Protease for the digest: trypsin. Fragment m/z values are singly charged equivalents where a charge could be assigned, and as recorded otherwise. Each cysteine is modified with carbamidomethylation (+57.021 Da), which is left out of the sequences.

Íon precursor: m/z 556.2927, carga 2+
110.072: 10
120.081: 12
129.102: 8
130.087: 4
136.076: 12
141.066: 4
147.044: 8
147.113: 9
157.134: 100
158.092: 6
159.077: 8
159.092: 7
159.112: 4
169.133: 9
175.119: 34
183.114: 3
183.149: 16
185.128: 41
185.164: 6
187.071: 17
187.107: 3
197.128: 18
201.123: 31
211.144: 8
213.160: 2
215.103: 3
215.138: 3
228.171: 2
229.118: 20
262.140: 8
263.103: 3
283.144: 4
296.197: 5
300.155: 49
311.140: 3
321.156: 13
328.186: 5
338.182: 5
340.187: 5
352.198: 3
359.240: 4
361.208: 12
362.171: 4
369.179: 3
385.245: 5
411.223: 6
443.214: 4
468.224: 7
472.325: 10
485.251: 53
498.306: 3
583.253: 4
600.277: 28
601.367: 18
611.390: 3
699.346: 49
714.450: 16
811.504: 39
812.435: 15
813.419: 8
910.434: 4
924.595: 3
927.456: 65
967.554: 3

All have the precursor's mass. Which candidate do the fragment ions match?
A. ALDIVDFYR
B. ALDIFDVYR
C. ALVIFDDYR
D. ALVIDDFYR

ALDIVDFYR, option A. Matched b and y ions stand at 9 for A, 7 for B, 4 for C and 6 for D.

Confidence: confident
Peak labels:
mz,ion
157.134,a2
927.456,y7
485.251,y3
300.155,b3
699.346,y5
185.128,b2
175.119,y1
201.123,int. LD-CO
600.277,y4
229.118,int. LD
812.435,y6
321.156,y2-NH3
136.076,Imm-Y
120.081,Imm-F
468.224,y3-NH3
185.164,int. IV-CO
158.092,y1-NH3
338.182,y2
328.186,int. DIV
283.144,int. FY-CO
583.253,y4-NH3
910.434,y7-NH3
443.214,int. DIVD
362.171,int. VDF
187.107,int. VD-CO
215.103,int. VD
311.140,int. FY
263.103,int. DF
213.160,int. IV